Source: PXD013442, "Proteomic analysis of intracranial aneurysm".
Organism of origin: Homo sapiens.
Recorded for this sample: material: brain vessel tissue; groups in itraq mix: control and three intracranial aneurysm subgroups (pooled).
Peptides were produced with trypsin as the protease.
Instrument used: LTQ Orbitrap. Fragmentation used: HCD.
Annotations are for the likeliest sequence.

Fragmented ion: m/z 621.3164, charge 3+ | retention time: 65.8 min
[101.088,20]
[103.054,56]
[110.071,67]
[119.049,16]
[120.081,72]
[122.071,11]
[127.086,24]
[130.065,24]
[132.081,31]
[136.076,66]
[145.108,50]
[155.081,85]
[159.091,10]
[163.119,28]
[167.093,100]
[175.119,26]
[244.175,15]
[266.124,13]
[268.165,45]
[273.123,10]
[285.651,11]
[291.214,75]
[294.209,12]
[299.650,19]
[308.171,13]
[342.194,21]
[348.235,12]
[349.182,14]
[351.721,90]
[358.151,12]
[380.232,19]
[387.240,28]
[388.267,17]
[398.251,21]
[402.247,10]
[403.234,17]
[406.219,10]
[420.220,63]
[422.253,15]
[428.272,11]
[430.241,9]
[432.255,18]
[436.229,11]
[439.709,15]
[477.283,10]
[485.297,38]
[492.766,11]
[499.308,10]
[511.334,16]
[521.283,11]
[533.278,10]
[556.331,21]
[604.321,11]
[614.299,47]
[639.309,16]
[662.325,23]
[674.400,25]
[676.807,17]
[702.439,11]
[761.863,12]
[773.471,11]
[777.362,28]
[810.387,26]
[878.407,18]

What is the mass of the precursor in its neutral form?
1860.927 Da; that is (m/z − 1.00728) times 3.

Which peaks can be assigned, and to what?
imm(H) at 110.071; imm(F) at 120.081; imm(Y) at 136.076; tag ion at 145.108; y1 at 175.119; b1 at 244.175; int. PGL at 268.165; y3 at 349.182; b3 at 398.251; y4 at 420.220; y7^2+ at 439.709; b4 at 511.334; y5 at 614.299; b5 at 674.400; y6 at 777.362; y7 at 878.407

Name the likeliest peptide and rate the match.
(itraq4)-VPGLYYFTYH(cam)ASSR
Conf.: highly likely, 90%
Next best: n/a

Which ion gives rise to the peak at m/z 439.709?
m/z 439.709 is assigned as y7^2+, that is, the last 7 residues (TYHASSR), charge 2+.